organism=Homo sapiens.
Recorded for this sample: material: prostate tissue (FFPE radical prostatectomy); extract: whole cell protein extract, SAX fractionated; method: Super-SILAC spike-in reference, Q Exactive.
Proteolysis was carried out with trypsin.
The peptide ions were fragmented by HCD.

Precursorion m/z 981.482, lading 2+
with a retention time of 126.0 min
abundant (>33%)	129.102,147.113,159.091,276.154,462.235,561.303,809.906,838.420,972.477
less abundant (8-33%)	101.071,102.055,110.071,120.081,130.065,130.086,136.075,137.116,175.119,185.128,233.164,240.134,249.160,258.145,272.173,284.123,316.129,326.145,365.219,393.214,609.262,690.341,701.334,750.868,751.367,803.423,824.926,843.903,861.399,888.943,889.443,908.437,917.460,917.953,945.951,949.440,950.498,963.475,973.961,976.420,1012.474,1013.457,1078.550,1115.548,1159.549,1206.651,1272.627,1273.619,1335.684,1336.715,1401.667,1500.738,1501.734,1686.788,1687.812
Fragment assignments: y1 (147.113), y2 (276.154), y3 (462.235), y4 (561.303), y5 (690.341), y6 (803.423), y7 (950.498), y8 (1078.550), y9 (1206.651), y10 (1335.684), y13^2 (809.906), y14^2 (838.420), y15^2 (888.943), y16^2 (917.460), y17^2 (945.951), b11 (1012.474), b12 (1159.549), b13 (1272.627), b14 (1401.667), b14^2 (701.334), b15 (1500.738), b15^2 (750.868), b16 (1686.788), b16^2 (843.903), b17^2 (908.437), y1-18 (129.102), y1-17 (130.086), y2-18 (258.145), b5-18 (326.145), b8-18 (609.262), a2 (101.071), precursor-18^2 (972.477), PGE internal (284.123), WE internal (316.129), imm E (102.055), imm F (120.081), imm W (159.091), b15^2 isotope (751.367), y15^2 isotope (889.443), b15 isotope (1501.734)
Putative peptide: AGGTGPGEEKQFLEVWEK
How sure: 99%
Monoisotopic mass: 1960.9531 Da
Explained intensity: 75%
Backbone bonds with an ion: 15 of 17
Taxon: Homo sapiens